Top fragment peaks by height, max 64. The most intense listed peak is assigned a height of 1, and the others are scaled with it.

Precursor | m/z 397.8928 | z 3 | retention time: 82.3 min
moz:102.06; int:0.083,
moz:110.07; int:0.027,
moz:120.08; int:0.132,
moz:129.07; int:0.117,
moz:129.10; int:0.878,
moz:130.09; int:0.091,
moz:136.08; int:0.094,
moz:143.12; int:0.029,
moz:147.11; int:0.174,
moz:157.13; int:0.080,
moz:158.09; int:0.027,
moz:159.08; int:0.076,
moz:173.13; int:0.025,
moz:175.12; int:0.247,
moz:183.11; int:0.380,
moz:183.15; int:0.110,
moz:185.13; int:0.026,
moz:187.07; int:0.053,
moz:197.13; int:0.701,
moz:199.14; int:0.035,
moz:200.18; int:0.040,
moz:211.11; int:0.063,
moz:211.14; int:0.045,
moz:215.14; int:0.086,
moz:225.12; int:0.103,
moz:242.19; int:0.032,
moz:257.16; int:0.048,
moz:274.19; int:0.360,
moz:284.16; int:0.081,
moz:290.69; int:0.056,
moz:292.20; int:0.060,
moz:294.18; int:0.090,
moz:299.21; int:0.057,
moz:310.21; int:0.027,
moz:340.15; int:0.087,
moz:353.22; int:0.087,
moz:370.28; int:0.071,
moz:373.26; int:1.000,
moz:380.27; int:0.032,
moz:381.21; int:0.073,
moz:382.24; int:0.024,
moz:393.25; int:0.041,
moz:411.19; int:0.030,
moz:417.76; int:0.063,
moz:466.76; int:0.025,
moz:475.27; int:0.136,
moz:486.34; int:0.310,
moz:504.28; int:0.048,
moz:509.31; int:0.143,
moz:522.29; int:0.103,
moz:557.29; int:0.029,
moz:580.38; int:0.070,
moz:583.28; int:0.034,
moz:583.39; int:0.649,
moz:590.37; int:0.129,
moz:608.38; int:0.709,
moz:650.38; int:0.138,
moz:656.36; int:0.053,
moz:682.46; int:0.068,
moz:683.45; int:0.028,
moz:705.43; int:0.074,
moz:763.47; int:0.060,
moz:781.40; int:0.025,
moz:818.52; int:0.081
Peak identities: 147.11 y1, 294.18 y2, 393.25 y3, 197.13 y3²⁺, 522.29 y4, 650.38 y5, 763.47 y6, 382.24 y6²⁺, 417.76 y7²⁺, 475.27 y8²⁺, 129.10 y1-H2O, 130.09 y1-NH3, 504.28 y4-H2O, 466.76 y8-NH3²⁺, 225.12 b2-H2O, 340.15 b3-H2O, 411.19 b4-H2O, 781.40 b7-H2O, 102.06 a1, 215.14 a2, 120.08 imm(F)
Interpretation: EIDALKEVFK (99%)
Theoretical neutral mass: 1190.6547 Da
Precursor mass error: +1.6 ppm
Matched intensity: 35%
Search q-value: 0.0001

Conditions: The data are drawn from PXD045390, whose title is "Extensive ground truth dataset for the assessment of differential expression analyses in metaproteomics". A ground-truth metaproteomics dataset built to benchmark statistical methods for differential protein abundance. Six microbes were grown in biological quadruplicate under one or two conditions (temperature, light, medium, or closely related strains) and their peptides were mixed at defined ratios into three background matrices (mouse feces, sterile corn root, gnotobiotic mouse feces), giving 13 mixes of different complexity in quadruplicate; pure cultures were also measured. The peptides result from digestion with trypsin. MS instrument: Orbitrap Exploris 480 | fragmentation: HCD.